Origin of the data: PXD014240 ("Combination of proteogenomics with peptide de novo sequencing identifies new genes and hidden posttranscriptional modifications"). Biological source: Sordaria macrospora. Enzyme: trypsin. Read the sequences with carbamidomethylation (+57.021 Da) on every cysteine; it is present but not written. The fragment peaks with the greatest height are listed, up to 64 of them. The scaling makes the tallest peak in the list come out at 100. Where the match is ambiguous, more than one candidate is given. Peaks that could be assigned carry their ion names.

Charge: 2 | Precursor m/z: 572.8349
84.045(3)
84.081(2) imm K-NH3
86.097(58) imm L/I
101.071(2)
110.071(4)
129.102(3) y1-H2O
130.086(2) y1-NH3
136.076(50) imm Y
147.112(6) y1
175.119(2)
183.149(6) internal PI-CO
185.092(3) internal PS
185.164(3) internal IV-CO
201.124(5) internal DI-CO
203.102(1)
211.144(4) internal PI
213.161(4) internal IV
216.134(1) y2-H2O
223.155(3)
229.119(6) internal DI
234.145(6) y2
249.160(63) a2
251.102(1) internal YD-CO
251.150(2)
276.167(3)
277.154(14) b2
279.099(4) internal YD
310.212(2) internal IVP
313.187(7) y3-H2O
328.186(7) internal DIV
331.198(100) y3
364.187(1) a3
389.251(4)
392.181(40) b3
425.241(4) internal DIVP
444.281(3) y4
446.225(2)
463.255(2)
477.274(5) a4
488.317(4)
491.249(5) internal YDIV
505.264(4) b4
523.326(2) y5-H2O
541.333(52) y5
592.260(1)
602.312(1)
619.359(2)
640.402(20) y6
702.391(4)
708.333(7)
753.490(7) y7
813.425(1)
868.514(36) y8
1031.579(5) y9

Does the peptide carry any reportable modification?
No.

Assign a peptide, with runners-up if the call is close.
LYDIVPIPSK (99%)

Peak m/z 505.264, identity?
The annotation at m/z 505.264 is b4, which stands for the first 4 residues (LYDI), charge 1+.

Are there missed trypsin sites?
No, none.

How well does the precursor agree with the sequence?
The theoretical m/z is 572.8343, which gives an error of +1.1 ppm.

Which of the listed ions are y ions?
y1, y2, y3, y4, y5, y6, y7, y8 and y9.